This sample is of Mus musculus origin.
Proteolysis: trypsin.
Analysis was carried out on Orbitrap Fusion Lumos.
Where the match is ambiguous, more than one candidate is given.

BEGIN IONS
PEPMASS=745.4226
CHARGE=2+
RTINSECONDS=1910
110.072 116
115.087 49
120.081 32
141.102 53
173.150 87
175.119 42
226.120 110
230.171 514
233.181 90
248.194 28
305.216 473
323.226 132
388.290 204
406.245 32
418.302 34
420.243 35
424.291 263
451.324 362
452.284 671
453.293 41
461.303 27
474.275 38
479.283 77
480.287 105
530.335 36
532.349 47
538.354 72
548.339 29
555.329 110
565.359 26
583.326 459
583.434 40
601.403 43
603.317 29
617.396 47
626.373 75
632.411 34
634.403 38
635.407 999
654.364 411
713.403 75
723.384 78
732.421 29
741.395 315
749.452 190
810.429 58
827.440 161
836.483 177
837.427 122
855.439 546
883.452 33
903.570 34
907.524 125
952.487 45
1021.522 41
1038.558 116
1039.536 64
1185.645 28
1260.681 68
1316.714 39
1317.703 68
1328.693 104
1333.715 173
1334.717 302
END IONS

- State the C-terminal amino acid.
  The residue is lysine (K).

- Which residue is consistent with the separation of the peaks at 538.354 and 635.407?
  It works out to 97.053, which fits proline (P) (residue mass 97.053).

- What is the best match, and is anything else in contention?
  1) [+304.2071]-FMASNPSK[+304.2071] (very high, 99%)

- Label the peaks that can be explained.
  120.08: immonium F, 305.22: intact tag, 424.29: a1, 451.32: y1, 452.28: b1, 538.35: y2, 555.33: a2, 583.33: b2, 617.40: y3-H2O, 626.37: a3, 635.41: y3, 654.36: b3, 713.40: a4, 723.38: b4-H2O, 732.42: y4-NH3, 741.40: b4, 749.45: y4, 827.44: a5, 836.48: y5, 837.43: b5-H2O, 855.44: b5, 907.52: y6, 952.49: b6, 1021.52: b7-H2O, 1038.56: y7, 1039.54: b7

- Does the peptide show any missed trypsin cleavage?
  No site was missed.

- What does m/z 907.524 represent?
  m/z 907.524, ion y6, the last 6 residues (ASNPSK), charge 1+.

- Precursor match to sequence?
  Computed m/z 745.4201, giving +3.4 ppm error.